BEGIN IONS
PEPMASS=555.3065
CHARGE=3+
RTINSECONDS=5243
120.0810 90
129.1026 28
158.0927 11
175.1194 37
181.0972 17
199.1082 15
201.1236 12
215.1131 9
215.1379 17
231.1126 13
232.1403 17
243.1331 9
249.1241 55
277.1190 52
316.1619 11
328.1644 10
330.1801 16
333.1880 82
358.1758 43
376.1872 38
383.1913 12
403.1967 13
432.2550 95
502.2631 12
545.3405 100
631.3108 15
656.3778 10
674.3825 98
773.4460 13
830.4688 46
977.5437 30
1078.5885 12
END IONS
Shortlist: {"EFVLPTFGVEIVTGR": "99%"}
PTMs: none; Precursor error: -0.3 ppm; Explained intensity: 92%; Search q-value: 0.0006; Protein's organism: Dreissena polymorpha
Matched peaks: 545.3405 = y5, 674.3825 = y6, 432.2550 = y4, 120.0810 = imm. F, 333.1880 = y3, 249.1241 = a2, 277.1190 = b2, 830.4688 = y8, 358.1758 = b3-H2O, 376.1872 = b3, 175.1194 = y1, 977.5437 = y9, 215.1379 = internal EI-CO, 232.1403 = y2, 181.0972 = internal PT-H2O, 631.3108 = internal PTFGVE, 199.1082 = internal PT, 773.4460 = y7, 403.1967 = internal PTFG, 1078.5885 = y10, 502.2631 = internal PTFGV, 201.1236 = internal VT, 316.1619 = y3-NH3, 158.0927 = y1-NH3, 656.3778 = y6-H2O, 243.1331 = internal EI, 215.1131 = y2-NH3

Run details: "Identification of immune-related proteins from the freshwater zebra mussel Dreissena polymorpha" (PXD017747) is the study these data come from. The biological material was derived from Dreissena polymorpha. Protease used: trypsin. Mass spectrometer used: Q Exactive HF.